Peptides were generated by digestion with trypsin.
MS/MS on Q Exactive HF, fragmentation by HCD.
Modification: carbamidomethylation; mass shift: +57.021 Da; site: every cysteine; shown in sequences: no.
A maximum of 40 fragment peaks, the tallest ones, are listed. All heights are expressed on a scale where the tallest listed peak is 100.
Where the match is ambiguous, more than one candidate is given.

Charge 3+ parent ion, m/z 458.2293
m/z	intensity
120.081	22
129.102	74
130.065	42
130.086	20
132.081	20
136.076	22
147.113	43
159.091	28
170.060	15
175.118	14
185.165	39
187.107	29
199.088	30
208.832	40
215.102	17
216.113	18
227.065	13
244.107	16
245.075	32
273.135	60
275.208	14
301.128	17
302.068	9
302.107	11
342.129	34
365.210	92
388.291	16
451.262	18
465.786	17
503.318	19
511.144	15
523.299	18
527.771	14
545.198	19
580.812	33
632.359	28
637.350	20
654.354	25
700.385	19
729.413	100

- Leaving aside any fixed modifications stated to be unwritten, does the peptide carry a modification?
  No, there is none to report.

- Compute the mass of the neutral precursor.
  Take the m/z, subtract 1.00728, multiply what remains by 3, and you get 1371.666 Da.

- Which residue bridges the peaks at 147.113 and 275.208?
  The step is 128.095; lysine (K) has residue mass 128.095 and matches it.

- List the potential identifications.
  NWEDVPEDIKK (99%)

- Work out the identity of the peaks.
  147.113 = y1, 275.208 = y2, 388.291 = y3, 503.318 = y4, 632.359 = y5, 729.413 = y6, 365.210 = y6²⁺, 301.128 = b2, 545.198 = b4, 129.102 = y1-H2O, 130.086 = y1-NH3, 527.771 = y9-H2O²⁺, 273.135 = a2, 187.107 = int. DV-CO, 215.102 = int. DV, 227.065 = int. ED-H2O, 245.075 = int. ED, 342.129 = int. PED, 159.091 = Imm-W

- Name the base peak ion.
  m/z 729.413: y6, the last 6 residues (PEDIKK), charge 1+.